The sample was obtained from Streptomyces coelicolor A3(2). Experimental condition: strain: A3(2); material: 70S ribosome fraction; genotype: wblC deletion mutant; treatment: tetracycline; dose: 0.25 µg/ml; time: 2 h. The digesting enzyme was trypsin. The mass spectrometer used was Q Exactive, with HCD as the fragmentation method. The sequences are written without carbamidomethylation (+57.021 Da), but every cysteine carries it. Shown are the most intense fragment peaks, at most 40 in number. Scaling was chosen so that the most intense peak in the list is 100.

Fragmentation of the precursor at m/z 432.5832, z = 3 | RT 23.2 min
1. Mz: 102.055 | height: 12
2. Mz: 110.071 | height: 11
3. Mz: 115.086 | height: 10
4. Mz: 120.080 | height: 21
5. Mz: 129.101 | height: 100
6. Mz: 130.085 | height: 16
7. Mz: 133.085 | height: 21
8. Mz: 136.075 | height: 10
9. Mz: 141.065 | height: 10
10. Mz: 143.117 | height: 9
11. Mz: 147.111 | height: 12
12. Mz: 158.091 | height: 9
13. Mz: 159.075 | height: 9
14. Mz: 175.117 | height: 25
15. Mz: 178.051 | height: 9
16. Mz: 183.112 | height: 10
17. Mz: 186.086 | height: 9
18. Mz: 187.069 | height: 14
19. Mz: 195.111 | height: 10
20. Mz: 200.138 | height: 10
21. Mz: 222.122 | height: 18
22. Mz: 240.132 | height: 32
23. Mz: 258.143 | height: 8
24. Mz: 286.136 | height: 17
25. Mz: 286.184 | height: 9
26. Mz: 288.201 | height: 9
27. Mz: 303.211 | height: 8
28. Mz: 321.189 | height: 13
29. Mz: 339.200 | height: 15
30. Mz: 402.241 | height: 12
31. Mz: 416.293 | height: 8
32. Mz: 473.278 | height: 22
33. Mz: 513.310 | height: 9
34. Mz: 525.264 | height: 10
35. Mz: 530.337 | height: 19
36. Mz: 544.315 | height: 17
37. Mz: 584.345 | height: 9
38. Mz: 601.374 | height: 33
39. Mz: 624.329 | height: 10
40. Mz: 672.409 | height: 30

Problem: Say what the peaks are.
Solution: y1 147.111; y2 303.211; y3 416.293; y4 530.337; y5 601.374; y6 672.409; b2 240.132; b3 339.200; b5 525.264; b6 624.329; y1-H2O 129.101; y1-NH3 130.085; y2-NH3 286.184; y3-NH3^2+ 200.138; y4-NH3 513.310; y5-NH3 584.345; b2-H2O 222.122; b3-H2O 321.189; int. AN-CO 158.091; int. GE-CO 159.075; int. AN 186.086; int. GE 187.069; int. VGE 286.136; immonium E 102.055

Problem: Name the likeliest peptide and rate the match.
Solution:
1. (-17.03)-QKVGEVAANIRK: 0.99